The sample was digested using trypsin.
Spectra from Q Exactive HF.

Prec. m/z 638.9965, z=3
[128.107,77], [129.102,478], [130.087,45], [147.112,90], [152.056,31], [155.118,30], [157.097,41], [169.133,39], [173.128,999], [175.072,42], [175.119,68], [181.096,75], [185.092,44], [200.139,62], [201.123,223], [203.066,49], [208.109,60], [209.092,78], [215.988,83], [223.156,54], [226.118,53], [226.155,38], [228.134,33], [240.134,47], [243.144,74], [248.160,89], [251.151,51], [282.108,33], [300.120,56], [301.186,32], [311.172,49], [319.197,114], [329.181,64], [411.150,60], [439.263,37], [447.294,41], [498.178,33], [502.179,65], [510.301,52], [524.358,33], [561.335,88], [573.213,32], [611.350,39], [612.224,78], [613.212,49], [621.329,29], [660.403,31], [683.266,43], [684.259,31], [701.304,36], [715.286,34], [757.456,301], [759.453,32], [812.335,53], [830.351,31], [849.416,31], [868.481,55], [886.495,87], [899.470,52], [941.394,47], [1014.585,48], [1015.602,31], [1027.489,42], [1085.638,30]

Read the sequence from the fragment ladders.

In neutral form, the 3+ precursor at m/z 638.9965 has a mass of 1913.968 Da.

y series from the C-terminal end, starting value H2O + H+ (19.018):
y1 147.112: +128.094 = K
y2 248.160: +101.048 = T
y3 319.197: +71.037 = A
y4 447.294: +128.097 = K
y5 561.335: +114.041 = N
y6 660.403: +99.068 = V
y7 757.456: +97.053 = P
y8 886.495: +129.039 = E
y9 1014.585: +128.090 = K
y10 1085.638: +71.053 = A
What is left from the last y ion to MH+: 829.34 = a gap, left open

b series read N-terminus first; origin at a proton (1.007):
b2 201.123: +200.116 = a mass that would fit L/I + S, or T + V
b3 329.181: +128.058 = Q
b 830.351: +501.170 = a gap, left open

Together the steps give (200.116 Da)Q(501.170 Da)AKEPVNKATK, with each open stretch written as its mass.

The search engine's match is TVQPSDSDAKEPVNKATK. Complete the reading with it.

- TV: calculated 200.116, observed 200.116
- PSDSD: calculated 501.171, observed 501.170
Peptide mass: 1913.969 Da (calculated).

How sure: secure
Peak assignments: {"y1-H2O": 129.10, "y1-NH3": 130.09, "y1": 147.11, "int. PS-CO": 157.10, "a2": 173.13, "int. SD-CO": 175.07, "int. PS": 185.09, "int. AK": 200.14, "b2": 201.12, "int. SD": 203.07, "int. QP": 226.12, "int. VQ": 228.13, "int. NK": 243.14, "y2": 248.16, "int. PSD-H2O": 282.11, "int. PSD": 300.12, "a3": 301.19, "b3-H2O": 311.17, "y3": 319.20, "b3": 329.18, "int. PVNK": 439.26, "y4": 447.29, "int. PSDSD": 502.18, "int. PVNKA": 510.30, "y5": 561.34, "int. PSDSDA": 573.21, "int. PVNKAT": 611.35, "y6": 660.40, "y7": 757.46, "b8-H2O": 812.34, "b8": 830.35, "y16-NH3 2+": 849.42, "y8-H2O": 868.48, "y8": 886.50, "y9": 1014.59, "y10": 1085.64}